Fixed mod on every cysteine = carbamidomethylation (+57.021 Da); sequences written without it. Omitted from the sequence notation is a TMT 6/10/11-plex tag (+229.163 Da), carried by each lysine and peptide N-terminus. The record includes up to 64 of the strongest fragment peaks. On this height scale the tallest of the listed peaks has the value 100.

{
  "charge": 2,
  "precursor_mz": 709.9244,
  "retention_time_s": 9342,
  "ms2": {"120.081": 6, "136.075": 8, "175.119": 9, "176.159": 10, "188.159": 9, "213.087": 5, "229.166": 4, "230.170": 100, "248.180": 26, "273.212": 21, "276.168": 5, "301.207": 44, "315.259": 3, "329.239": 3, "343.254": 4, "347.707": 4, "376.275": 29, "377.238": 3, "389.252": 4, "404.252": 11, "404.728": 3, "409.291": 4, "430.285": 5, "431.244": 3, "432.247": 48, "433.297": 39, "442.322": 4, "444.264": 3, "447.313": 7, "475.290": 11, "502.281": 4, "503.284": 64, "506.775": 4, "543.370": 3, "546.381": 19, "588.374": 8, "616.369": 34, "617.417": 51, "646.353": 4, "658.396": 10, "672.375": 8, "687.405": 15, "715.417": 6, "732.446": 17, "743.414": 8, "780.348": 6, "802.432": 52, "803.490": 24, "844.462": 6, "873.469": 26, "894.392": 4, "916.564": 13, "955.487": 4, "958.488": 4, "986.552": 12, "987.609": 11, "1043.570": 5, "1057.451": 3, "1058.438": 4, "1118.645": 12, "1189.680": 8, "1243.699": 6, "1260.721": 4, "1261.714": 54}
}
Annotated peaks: 376.275 (y1 +K), 433.297 (y2 +G), 546.381 (y3 +L), 617.417 (y4 +A), 732.446 (y5 +D), 916.564 (y7 +IA), 987.609 (y8 +A), 1118.645 (y9 +M), 301.207 (b1 +A), 432.247 (b2 +M), 503.284 (b3 +A), 616.369 (b4 +I), 687.405 (b5 +A), 802.432 (b6 +D), 873.469 (b7 +A), 986.552 (b8 +L), 1043.570 (b9 +G), 715.417 (y5-NH3), 273.212 (a1), 404.252 (a2), 475.290 (a3), 588.374 (a4), 230.170 (tag ion)
Candidate: AMAIADALGK
Assignment confidence: 99%
PTMs: only the fixed ones
Chemical formula: C57[13C]8H113N13[15N]2O17S
Calculated monoisotopic mass: 1417.8369 Da
Precursor mass error: -1.8 ppm
Intensity explained: 68%
Cleavages seen: 9 of 9
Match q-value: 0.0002
Order taken from the database: none

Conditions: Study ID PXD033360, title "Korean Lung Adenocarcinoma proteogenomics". Sample species: Homo sapiens. Sample details: material: lung tissue; clinical group: never-smoker lung adenocarcinoma without EGFR or ALK alteration; extract: tryptic peptides, high-pH reversed-phase fraction, global proteome; fraction: 19. The proteins underwent trypsin digestion. Data were collected with HCD fragmentation on Q Exactive.